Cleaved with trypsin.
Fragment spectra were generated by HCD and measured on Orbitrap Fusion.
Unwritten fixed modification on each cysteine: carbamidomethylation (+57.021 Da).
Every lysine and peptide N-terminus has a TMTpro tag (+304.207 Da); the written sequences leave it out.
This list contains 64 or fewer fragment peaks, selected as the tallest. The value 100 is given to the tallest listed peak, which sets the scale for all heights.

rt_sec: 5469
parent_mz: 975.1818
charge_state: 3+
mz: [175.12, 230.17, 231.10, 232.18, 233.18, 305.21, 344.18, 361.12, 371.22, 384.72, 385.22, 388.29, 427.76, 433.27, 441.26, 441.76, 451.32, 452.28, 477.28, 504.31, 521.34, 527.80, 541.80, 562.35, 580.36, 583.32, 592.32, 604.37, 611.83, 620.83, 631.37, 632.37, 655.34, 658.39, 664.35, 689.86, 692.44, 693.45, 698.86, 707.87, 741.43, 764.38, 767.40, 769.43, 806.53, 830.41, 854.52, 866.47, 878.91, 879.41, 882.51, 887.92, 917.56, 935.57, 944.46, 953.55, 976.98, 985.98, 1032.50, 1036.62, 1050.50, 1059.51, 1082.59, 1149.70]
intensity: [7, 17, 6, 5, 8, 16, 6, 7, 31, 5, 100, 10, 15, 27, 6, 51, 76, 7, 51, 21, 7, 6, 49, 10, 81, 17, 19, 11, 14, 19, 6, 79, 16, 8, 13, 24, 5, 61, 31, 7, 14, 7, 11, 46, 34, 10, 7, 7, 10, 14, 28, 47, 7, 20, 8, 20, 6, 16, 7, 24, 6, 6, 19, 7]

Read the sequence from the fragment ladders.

The 3+ precursor ion, m/z 975.1818, has neutral mass 2922.524 Da.

The y ions, taken from the C-terminus, build up from water plus a proton (19.018):
y1 451.32: +432.30 = K(+304.21)
y2 580.36: +129.04 = E
y3 693.45: +113.09 = L/I
y4 806.53: +113.08 = L/I
y5 935.57: +129.04 = E
y6 1036.62: +101.05 = T
y7 1149.70: +113.08 = L/I
From the last y ion up to MH+: 1773.83 = a gap, left open

b ladder as read from the N-terminus, with a proton (1.007) as the base:
b1 433.27: +432.26 = Q with the terminal +304.21
b2 504.31: +71.04 = A
b3 632.37: +128.06 = Q
b4 769.43: +137.06 = H
b5 882.51: +113.08 = L/I
b6 953.55: +71.04 = A
b7 1082.59: +129.04 = E

Between the cleavages of b 1082.59 and y 1149.70, by the precursor mass: 692.25 = a gap, left open

These singly charged ions give only part of the sequence: QAQHLAE<692.25>LTELLEK. Each L may be isoleucine.

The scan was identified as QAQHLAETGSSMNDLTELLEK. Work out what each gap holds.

- TGSSMND: calculated 692.244, observed 692.25
The whole peptide comes to 2922.525 Da, against 2922.524 measured.

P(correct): 99%
Peak labels: 231.10 (internal ET) | 305.21 (tag ion) | 344.18 (internal LTE) | 361.12 (internal MND) | 385.22 (b4++) | 433.27 (b1+) | 441.76 (b5++) | 451.32 (y1+) | 477.28 (b6++) | 504.31 (b2+) | 541.80 (b7++) | 562.35 (y2-H2O+) | 580.36 (y2+) | 583.32 (b8-H2O++) | 592.32 (b8++) | 604.37 (a3+) | 611.83 (b9-H2O++) | 620.83 (b9++) | 632.37 (b3+) | 655.34 (b10-H2O++) | 664.35 (b10++) | 693.45 (y3+) | 698.86 (b11-H2O++) | 707.87 (b11++) | 741.43 (a4+) | 764.38 (b12-H2O++) | 769.43 (b4+) | 806.53 (y4+) | 830.41 (b13++) | 854.52 (a5+) | 878.91 (b14-H2O++) | 879.41 (b14-NH3++) | 882.51 (b5+) | 887.92 (b14++) | 917.56 (y5-H2O+) | 935.57 (y5+) | 944.46 (b15++) | 953.55 (b6+) | 1036.62 (y6+) | 1050.50 (b17-H2O++) | 1059.51 (b17++) | 1082.59 (b7+) | 1149.70 (y7+)